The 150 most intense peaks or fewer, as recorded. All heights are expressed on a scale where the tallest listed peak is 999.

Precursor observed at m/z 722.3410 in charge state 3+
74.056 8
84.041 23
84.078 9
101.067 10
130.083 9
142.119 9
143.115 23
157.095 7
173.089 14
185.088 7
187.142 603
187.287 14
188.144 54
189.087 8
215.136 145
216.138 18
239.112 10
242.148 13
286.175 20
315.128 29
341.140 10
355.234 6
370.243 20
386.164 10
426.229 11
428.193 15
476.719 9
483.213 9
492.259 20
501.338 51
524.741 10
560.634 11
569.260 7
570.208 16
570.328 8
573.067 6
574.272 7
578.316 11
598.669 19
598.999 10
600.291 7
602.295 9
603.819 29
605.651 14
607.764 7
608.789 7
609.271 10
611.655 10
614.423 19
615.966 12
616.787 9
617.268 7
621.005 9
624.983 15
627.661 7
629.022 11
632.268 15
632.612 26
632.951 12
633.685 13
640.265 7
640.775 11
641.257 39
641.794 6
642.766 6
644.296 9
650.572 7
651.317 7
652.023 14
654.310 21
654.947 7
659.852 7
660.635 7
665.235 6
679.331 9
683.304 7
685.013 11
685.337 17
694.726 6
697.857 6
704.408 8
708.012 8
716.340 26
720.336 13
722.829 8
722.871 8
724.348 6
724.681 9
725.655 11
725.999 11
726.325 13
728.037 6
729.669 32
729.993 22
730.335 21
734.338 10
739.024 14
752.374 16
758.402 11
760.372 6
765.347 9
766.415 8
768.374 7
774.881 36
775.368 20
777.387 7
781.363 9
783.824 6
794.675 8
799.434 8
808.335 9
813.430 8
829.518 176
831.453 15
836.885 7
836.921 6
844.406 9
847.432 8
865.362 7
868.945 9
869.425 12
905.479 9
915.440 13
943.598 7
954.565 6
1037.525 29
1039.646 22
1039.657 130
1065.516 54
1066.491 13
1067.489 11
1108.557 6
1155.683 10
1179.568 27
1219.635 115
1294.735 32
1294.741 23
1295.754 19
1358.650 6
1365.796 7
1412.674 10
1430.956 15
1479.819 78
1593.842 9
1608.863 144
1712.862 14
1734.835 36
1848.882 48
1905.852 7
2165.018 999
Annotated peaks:
- b2, 189.087
- b5, 617.268
- y11++, 659.852
- p-H2O+++, 716.340
- y6, 766.415
- y13++, 774.881
- y10, 1219.635
- y14, 1734.835
- y15, 1848.882
- p, 2165.018
Peptide call: TSQNWDDVPDQIKDTFQK
Confidence: tentative

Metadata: The sample derives from Cuniculiplasma divulgatum. Sample details: strain: S5 (JCM 30642T); material: cells; medium: modified DSMZ medium 88. The digestion used trypsin.